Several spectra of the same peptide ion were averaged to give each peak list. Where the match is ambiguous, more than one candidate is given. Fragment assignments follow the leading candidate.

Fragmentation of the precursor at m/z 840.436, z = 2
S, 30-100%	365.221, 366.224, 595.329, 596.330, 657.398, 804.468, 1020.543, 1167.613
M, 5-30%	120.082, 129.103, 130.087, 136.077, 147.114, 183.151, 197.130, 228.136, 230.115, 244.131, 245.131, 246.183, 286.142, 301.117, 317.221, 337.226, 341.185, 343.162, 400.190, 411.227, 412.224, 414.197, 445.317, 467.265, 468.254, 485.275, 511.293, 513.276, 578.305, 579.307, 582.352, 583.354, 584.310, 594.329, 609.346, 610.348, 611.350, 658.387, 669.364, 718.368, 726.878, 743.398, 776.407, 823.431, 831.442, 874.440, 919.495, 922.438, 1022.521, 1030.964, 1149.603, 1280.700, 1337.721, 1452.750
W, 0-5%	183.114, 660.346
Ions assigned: immonium F (120.082); y1-H2O (129.103); y1-NH3 (130.087); y1 (147.114); b3 (228.136); y2 (246.183); internal N[Deamidated]GL (286.142); y3 (317.221); internal PDK (341.185); b4 (343.162); b5 (400.190); internal PDKA (412.224); y4 (445.317); a6 (485.275); internal PDKAV (511.293); b6 (513.276); y10++ (584.310); y6 (657.398); b7 (660.346); y12++ (669.364); y13-NH3++ (718.368); y13++ (726.878); y14++ (776.407); y7 (804.468); prec-H2O++ (831.442); y8 (919.495); y9 (1020.543); y10-H2O (1149.603); y10 (1167.613); y11 (1280.700); y12 (1337.721); y13 (1452.750)
Best match: AGVN[Deamidated]GLFTDFPDKAVK
Match confidence: firm
Modifications: deamidation on N4
Formula: C77H118N18O24
Backbone bonds with an ion: 13 of 15
From protein: Glycerophosphodiester phosphodiesterase, periplasmic (glpQ, P09394)
Position in protein: 338-353
Taxon: Escherichia coli
Order not shown by the fragments: A1-G2, P11-D12

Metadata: Species: Escherichia coli. Fragmentation type: HCD.